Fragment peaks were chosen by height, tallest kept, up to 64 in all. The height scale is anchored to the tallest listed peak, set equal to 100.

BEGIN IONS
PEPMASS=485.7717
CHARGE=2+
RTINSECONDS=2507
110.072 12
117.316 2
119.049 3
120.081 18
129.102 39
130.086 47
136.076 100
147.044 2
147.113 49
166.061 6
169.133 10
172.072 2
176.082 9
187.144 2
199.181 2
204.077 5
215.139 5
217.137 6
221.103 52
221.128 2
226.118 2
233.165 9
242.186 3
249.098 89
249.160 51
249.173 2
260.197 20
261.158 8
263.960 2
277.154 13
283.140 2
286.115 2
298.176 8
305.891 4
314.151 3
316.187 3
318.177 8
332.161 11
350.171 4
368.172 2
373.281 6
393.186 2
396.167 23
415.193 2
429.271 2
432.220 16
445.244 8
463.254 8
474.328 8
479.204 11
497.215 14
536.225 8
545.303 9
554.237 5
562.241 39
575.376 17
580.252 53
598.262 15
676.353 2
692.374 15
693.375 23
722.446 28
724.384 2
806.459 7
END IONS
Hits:
#1 (pyro)-QHFTTLIK [almost certain]
Mods: cyclisation to pyroglutamate on the N-terminus
Calculated monoisotopic mass: 969.5284 Da
Precursor mass error: +0.5 ppm
Cleavages seen: 6 of 7
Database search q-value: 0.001
Source protein: Chitinase-3-like protein 1 (CHI3L1, P36222)
Protein positions: 148-155
Species: Homo sapiens
Annotation: 147.11 = y1 | 260.20 = y2 | 373.28 = y3 | 474.33 = y4 | 575.38 = y5 | 722.45 = y6 | 249.10 = b2 | 396.17 = b3 | 497.22 = b4 | 598.26 = b5 | 129.10 = y1-H2O | 130.09 = y1-NH3 | 242.19 = y2-H2O | 479.20 = b4-H2O | 580.25 = b5-H2O | 221.10 = a2 | 368.17 = a3 | 187.14 = TL-CO internal | 215.14 = TL internal | 298.18 = TTL-H2O internal | 316.19 = TTL internal | 332.16 = FTT-H2O internal | 350.17 = FTT internal | 429.27 = TTLI internal | 463.25 = FTTL internal | 110.07 = immonium H | 120.08 = immonium F

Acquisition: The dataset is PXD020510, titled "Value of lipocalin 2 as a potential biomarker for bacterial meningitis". Taxonomy: Homo sapiens. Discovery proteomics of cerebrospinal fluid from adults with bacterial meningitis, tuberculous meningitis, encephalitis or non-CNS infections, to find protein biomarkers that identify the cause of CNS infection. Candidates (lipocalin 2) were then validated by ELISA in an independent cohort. Peptides were generated by digestion with trypsin. Acquisition instrument: Q Exactive HF.